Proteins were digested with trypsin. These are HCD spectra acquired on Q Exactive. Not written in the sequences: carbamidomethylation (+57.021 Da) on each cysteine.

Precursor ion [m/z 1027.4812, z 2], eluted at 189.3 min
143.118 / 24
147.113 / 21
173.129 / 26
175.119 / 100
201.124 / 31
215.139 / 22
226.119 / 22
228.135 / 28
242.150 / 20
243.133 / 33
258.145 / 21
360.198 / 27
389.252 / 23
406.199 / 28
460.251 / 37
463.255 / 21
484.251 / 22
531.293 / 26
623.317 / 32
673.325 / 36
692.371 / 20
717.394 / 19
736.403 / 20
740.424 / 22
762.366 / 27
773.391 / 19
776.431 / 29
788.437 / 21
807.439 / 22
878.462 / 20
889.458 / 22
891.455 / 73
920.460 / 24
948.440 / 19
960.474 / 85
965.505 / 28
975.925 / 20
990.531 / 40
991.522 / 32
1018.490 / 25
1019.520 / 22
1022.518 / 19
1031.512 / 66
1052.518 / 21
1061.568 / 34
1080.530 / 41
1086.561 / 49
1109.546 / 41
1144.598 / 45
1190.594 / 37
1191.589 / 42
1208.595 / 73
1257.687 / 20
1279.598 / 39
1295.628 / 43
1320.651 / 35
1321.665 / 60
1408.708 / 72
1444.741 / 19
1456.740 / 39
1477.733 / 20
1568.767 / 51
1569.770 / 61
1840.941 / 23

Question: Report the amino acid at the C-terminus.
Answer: Arginine, i.e. R.

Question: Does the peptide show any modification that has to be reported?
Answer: None.

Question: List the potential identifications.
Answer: ADSEGWSIQDSAALYGLDR, probability 0.99

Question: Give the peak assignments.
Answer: y1 at 175.119; y4 at 460.251; y5 at 623.317; y6 at 736.403; y7 at 807.439; y8 at 878.462; y9 at 965.505; p-H2O++ at 1018.490; y10 at 1080.530; y11-H2O at 1190.594; y11-H2O isotope at 1191.589; y11 at 1208.595; y12 at 1321.665; y13 at 1408.708

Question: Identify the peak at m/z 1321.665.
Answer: The ion observed at m/z 1321.665 is y12. It represents the last 12 residues (IQDSAALYGLDR), charge 1+.